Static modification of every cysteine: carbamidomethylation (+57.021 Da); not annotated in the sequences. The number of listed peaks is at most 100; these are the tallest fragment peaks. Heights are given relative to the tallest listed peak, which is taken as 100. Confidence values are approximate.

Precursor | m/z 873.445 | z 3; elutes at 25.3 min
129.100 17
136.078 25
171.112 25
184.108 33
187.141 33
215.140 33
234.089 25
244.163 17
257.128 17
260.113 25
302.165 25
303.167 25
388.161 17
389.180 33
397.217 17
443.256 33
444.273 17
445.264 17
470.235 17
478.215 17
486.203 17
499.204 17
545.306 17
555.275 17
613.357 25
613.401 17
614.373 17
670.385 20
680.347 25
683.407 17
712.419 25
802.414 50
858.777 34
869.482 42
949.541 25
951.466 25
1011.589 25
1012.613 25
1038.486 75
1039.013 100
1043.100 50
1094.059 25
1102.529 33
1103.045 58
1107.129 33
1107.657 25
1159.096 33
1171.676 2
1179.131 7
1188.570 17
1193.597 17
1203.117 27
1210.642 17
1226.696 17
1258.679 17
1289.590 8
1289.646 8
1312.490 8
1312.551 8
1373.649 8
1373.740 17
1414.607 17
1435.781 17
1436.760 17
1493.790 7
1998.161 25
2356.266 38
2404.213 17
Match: TISIKGSYVGNRADSAEAIEFFSR - 0.60
Neutral mass: 2617.313 Da
Marked peaks: 136.078 = imm. Y; 187.141 = a2; 215.140 = b2; 670.385 = b7-NH3; 802.414 = b16-NH3^2; 949.541 = b9; 1038.486 = y19^2; 1102.529 = y20^2; 1159.096 = y21^2; 1193.597 = y22-H2O^2; 1258.679 = b12-H2O; 2404.213 = y22

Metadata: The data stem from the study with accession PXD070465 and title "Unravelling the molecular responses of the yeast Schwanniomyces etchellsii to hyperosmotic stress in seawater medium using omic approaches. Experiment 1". Sample conditions: organism: Schwanniomyces etchellsii; strain: CECT 11406; material: yeast cells. The peptides come from proteins digested with trypsin. Spectra were acquired on TripleTOF 6600+.